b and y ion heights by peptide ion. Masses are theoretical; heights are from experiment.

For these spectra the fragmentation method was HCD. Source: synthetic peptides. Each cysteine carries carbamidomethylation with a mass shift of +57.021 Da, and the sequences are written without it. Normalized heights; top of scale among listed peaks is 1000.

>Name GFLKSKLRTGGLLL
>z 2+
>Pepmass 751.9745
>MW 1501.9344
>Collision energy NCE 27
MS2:
	132.102;15 = y1
	205.097;175 = b2
	245.186;78 = y2
	318.181;112 = b3
	446.276;39 = b4
	533.308;76 = b5
	544.832;22 = b10++
	573.343;83 = b11++
	593.388;264 = y11++
	629.885;458 = b12++
	649.930;242 = y12++
	661.403;58 = b6
	686.427;1000 = b13++
	729.462;140 = y7
	774.487;54 = b7
	842.546;206 = y8
	930.588;58 = b8
	970.641;162 = y9
	1031.636;12 = b9
	1057.673;665 = y10
	1185.768;181 = y11
	1258.763;57 = b12
	1298.852;34 = y12

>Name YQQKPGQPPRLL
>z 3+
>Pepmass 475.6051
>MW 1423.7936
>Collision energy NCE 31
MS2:
	132.102;29 = y1
	249.674;7 = y4++
	292.129;194 = b2
	298.200;138 = y5++
	351.682;8 = b6++
	401.287;42 = y3
	420.188;42 = b3
	439.266;95 = y8++
	498.340;249 = y4
	503.314;142 = y9++
	567.343;42 = y10++
	595.393;1000 = y5
	631.372;37 = y11++
	702.357;9 = b6
	723.451;30 = y6
	780.473;95 = y7
	830.416;21 = b7
	877.525;926 = y8
	1005.620;33 = y9

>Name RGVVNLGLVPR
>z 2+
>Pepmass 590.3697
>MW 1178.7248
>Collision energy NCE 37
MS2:
	175.119;676 = y1
	214.130;25 = b2
	263.658;30 = b5++
	271.176;10 = y5++
	272.172;933 = y2
	313.198;52 = b3
	320.200;169 = b6++
	348.711;257 = b7++
	371.240;130 = y3
	405.253;32 = b8++
	412.267;83 = b4
	484.324;72 = y4
	526.310;311 = b5
	541.346;417 = y5
	639.394;61 = b6
	654.430;238 = y6
	696.415;958 = b7
	768.473;377 = y7
	809.499;1000 = b8
	867.541;326 = y8
	908.568;779 = b9
	966.609;184 = y9
	1005.620;101 = b10
	1023.631;754 = y10

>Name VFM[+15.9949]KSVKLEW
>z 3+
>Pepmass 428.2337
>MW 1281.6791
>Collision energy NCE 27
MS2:
	205.097;232 = y1
	247.144;58 = b2
	334.140;31 = y2
	394.180;17 = b3
	445.261;32 = y7++
	447.224;16 = y3
	475.281;24 = b8++
	518.778;339 = y8++
	522.274;9 = b4
	539.802;91 = b9++
	575.319;94 = y4
	592.313;1000 = y9++
	609.307;44 = b5
	674.387;53 = y5
	708.375;25 = b6
	761.419;124 = y6
	836.470;13 = b7
	889.514;185 = y7
	1036.550;8 = y8

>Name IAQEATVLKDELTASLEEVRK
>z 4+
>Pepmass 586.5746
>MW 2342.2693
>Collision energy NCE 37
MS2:
	147.113;62 = y1
	185.128;450 = b2
	266.166;16 = y4++
	303.214;97 = y2
	313.187;80 = b3
	330.687;42 = y5++
	387.229;134 = y6++
	402.282;397 = y3
	430.745;183 = y7++
	442.230;22 = b4
	466.264;101 = y8++
	506.611;18 = y13+++
	516.788;97 = y9++
	531.325;449 = y4
	573.330;47 = y10++
	577.328;28 = y15+++
	599.819;18 = b11++
	611.011;19 = y16+++
	614.314;23 = b6
	634.690;16 = y17+++
	637.851;19 = y11++
	656.361;12 = b12++
	660.367;1000 = y5
	695.365;153 = y12++
	713.383;30 = b7
	720.390;10 = y19+++
	759.412;243 = y13++
	773.452;425 = y6
	815.954;179 = y14++
	826.467;12 = b8
	860.484;839 = y7
	865.488;95 = y15++
	916.012;95 = y16++
	931.521;569 = y8
	951.531;98 = y17++
	1016.052;116 = y18++
	1032.568;526 = y9
	1145.652;122 = y10
	1198.631;38 = b11
	1274.695;96 = y11
	1389.722;193 = y12
	1517.817;70 = y13
	1630.901;29 = y14

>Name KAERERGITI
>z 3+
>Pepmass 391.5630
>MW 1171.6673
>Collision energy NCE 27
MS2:
	132.102;88 = y1
	233.150;47 = y2
	414.228;17 = b7++
	422.754;23 = y7++
	470.770;24 = b8++
	485.283;6 = b4
	487.275;75 = y8++
	521.294;74 = b9++
	522.793;1000 = y9++
	559.356;7 = y5
	688.399;4 = y6

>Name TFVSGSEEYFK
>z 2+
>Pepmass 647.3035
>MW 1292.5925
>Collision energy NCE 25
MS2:
	147.113;24 = y1
	249.123;1000 = b2
	294.181;39 = y2
	348.192;177 = b3
	435.224;44 = b4
	457.245;41 = y3
	473.711;8 = y8++
	492.245;6 = b5
	523.245;77 = y9++
	579.277;3 = b6
	586.287;31 = y4
	596.780;19 = y10++
	708.320;3 = b7
	715.330;25 = y5
	802.362;62 = y6
	837.362;6 = b8
	859.383;278 = y7
	946.415;957 = y8
	1000.426;5 = b9
	1045.484;866 = y9
	1147.494;4 = b10
	1192.552;13 = y10

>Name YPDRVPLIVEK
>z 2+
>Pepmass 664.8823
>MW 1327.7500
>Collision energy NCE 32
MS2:
	147.113;616 = y1
	261.123;17 = b2
	276.155;588 = y2
	316.164;14 = b5++
	364.690;99 = b6++
	375.224;466 = y3
	376.150;21 = b3
	421.232;227 = b7++
	477.311;138 = y8++
	477.774;276 = b8++
	488.308;84 = y4
	527.308;92 = b9++
	532.251;140 = b4
	534.824;32 = y9++
	583.351;199 = y10++
	591.830;41 = b10++
	601.392;14 = y5
	631.320;153 = b5
	698.445;87 = y6
	728.373;20 = b6
	797.513;25 = y7
	841.457;688 = b7
	954.541;1000 = b8
	1053.609;613 = b9
	1068.641;33 = y9
	1165.694;57 = y10
	1182.652;401 = b10

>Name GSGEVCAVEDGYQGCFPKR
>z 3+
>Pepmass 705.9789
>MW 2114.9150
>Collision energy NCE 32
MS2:
	145.061;165 = b2
	175.119;250 = y1
	202.082;47 = b3
	274.171;13 = y4++
	303.214;30 = y2
	382.697;49 = y6++
	400.267;532 = y3
	430.193;175 = b5
	446.727;69 = y7++
	528.258;36 = y8++
	547.335;186 = y4
	556.769;220 = y9++
	590.224;36 = b6
	614.282;233 = y10++
	661.261;62 = b7
	678.804;384 = y11++
	707.366;119 = y5
	728.338;425 = y12++
	763.856;480 = y13++
	764.387;1000 = y6
	843.872;909 = y14++
	892.446;396 = y7
	893.406;453 = y15++
	957.927;21 = y16++
	986.438;96 = y17++
	1055.509;81 = y8
	1061.420;18 = b11
	1112.531;291 = y9
	1227.557;273 = y10
	1356.600;322 = y11
	1455.669;92 = y12
	1526.706;54 = y13

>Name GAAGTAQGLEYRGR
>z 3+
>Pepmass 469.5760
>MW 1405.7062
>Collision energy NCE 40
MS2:
	129.066;699 = b2
	175.119;1000 = y1
	200.103;218 = b3
	232.140;173 = y2
	257.124;62 = b4
	276.156;155 = y4++
	340.677;61 = y5++
	425.730;446 = y7++
	489.759;451 = y8++
	525.278;538 = y9++
	551.305;123 = y4
	575.802;308 = y10++
	604.313;844 = y11++
	639.831;438 = y12++
	850.453;112 = y7

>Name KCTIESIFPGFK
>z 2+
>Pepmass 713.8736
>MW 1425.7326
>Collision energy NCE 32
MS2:
	147.113;202 = y1
	289.133;152 = b2
	294.181;176 = y2
	351.203;66 = y3
	448.255;1000 = y4
	595.324;278 = y5
	795.440;170 = y7
	924.483;142 = y8
	979.492;117 = b8
	1037.567;95 = y9
	1138.614;194 = y10
	1298.645;114 = y11

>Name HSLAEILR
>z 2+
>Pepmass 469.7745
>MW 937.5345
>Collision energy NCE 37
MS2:
	175.119;430 = y1
	225.098;460 = b2
	288.203;50 = y2
	338.182;35 = b3
	401.287;181 = y3
	409.219;24 = b4
	530.330;82 = y4
	538.262;68 = b5
	601.367;301 = y5
	651.346;28 = b6
	714.451;497 = y6
	764.430;5 = b7
	801.483;1000 = y7

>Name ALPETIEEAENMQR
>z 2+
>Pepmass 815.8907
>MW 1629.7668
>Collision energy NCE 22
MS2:
	175.119;18 = y1
	185.128;16 = b2
	282.181;3 = b3
	303.178;23 = y2
	411.224;11 = b4
	434.218;14 = y3
	512.271;24 = b5
	548.261;40 = y4
	610.782;2 = y10++
	625.356;29 = b6
	677.304;42 = y5
	723.830;1000 = y12++
	748.341;51 = y6
	754.398;23 = b7
	780.372;11 = y13++
	877.383;50 = y7
	883.441;22 = b8
	954.478;20 = b9
	1006.426;107 = y8
	1083.520;16 = b10
	1119.510;32 = y9
	1197.563;3 = b11
	1220.558;33 = y10
	1328.604;8 = b12
	1349.600;6 = y11
	1446.653;17 = y12
	1456.662;3 = b13

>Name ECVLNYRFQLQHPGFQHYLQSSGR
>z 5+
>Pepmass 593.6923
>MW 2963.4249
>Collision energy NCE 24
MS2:
	175.119;38 = y1
	267.635;25 = y5++
	290.081;371 = b2
	319.172;31 = y3
	324.177;36 = y6++
	389.149;44 = b3
	405.709;135 = y7++
	406.204;264 = y4
	408.204;24 = y10+++
	459.562;465 = y12+++
	474.238;53 = y8++
	505.248;81 = y13+++
	530.261;83 = b12+++
	534.263;577 = y5
	538.268;41 = y9++
	585.629;108 = y15+++
	611.802;28 = y10++
	628.315;59 = y16+++
	640.313;119 = y11++
	647.347;548 = y6
	677.338;312 = y17+++
	688.839;1000 = y12++
	719.015;96 = b17+++
	729.372;49 = y18+++
	757.368;134 = y13++
	783.726;50 = y19+++
	794.888;57 = b12++
	810.410;151 = y7
	821.740;68 = y20+++
	859.435;51 = y21+++
	877.940;38 = y15++